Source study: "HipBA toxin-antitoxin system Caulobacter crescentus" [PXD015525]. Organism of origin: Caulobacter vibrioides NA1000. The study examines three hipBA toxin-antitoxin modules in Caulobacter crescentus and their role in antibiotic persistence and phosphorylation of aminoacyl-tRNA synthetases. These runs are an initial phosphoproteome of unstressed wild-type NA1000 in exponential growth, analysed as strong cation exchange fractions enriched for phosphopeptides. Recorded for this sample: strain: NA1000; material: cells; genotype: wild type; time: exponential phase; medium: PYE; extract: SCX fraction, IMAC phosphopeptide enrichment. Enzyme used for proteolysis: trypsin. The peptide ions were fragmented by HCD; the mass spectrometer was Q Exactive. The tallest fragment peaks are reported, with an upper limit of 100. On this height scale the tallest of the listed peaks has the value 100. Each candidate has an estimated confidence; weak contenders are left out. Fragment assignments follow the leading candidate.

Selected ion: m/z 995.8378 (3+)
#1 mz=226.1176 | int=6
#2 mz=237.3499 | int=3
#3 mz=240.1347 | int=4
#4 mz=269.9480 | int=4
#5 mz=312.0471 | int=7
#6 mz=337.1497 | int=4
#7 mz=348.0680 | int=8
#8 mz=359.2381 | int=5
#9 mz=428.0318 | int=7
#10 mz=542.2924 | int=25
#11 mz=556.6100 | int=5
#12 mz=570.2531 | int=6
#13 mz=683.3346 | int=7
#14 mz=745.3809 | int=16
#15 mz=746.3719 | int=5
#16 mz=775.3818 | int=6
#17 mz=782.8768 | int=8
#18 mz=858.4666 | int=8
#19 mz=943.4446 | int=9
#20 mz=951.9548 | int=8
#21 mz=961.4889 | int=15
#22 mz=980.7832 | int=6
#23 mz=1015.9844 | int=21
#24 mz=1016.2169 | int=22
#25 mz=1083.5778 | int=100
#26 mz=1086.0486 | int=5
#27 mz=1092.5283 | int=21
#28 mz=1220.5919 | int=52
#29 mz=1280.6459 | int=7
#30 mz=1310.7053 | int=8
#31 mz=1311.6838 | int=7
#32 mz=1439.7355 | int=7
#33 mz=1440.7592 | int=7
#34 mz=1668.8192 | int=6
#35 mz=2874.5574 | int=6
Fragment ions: 359.2381 y3 +ALR | 745.3809 y6 +EQE | 858.4666 y7 +I | 1083.5778 y9 +PQ | 542.2924 y9(2+) | 1310.7053 y11 +NL | 1439.7355 y12 +E | 961.4889 b9 | 1092.5283 b10 +M | 1220.5919 b11 +Q | 951.9548 b17(2+) | 943.4446 b17-NH3(2+) | 226.1176 internal QP | 570.2531 internal PTQEN | 683.3346 internal PTQENL
Match: MRLLMATSGMQPTQENLPQIEQEALR 90%
Intensity explained: 67%
Bonds covered: 9 of 25
Source protein: Parvulin-like PPIase (CCNA_01759, A0A0H3C8Y4)
Position in protein: 75-100
Residues the ladder does not order: M1-G9, P12-Q14, N16-L17, P18-Q19, E21-E23, A24-R26